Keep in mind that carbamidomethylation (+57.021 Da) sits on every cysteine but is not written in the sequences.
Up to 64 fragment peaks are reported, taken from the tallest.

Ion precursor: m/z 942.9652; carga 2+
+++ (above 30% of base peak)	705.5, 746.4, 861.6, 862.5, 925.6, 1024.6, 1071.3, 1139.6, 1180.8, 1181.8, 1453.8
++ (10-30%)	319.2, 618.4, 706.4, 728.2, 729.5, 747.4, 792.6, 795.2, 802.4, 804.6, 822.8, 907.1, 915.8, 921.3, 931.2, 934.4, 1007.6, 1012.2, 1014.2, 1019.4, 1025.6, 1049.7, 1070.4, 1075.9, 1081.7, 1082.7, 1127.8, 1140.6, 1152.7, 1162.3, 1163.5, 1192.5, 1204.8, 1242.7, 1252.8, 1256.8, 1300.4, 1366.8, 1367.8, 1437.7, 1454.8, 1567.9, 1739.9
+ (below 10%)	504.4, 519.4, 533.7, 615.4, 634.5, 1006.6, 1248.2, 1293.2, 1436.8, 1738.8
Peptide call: (ac)-LYISNLDYGVSNEDIK
Confidence in the match: 0.80
Could also be: something else 0.20
Annotated peaks: b2 319.2 | y4 504.4 | b4 519.4 | b5-H2O 615.4 | y5 618.4 | b11++ 634.5 | y6 705.5 | y6 iso1 706.4 | b6-NH3 729.5 | b6 746.4 | b6 iso1 747.4 | y7 804.6 | y8 or b7 861.6 | b8-H2O or y9-H2O 1006.6 | b8-NH3 or y9-NH3 1007.6 | y9 1024.6 | y9 iso1 1025.6 | b9 1081.7 | b9 iso1 1082.7 | y10 1139.6 | y10 iso1 1140.6 | a10 1152.7 | b10 1180.8 | y11 1252.8 | y12 1366.8 | y12 iso1 1367.8 | y13-NH3 1436.8 | y13 1453.8 | y13 iso1 1454.8 | b15 1738.8

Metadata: The material is from Arabidopsis thaliana. Proteins were cut into peptides with trypsin. Instrument = LTQ Orbitrap Velos. Low-resolution MS/MS; allow 0.5 m/z on fragment masses.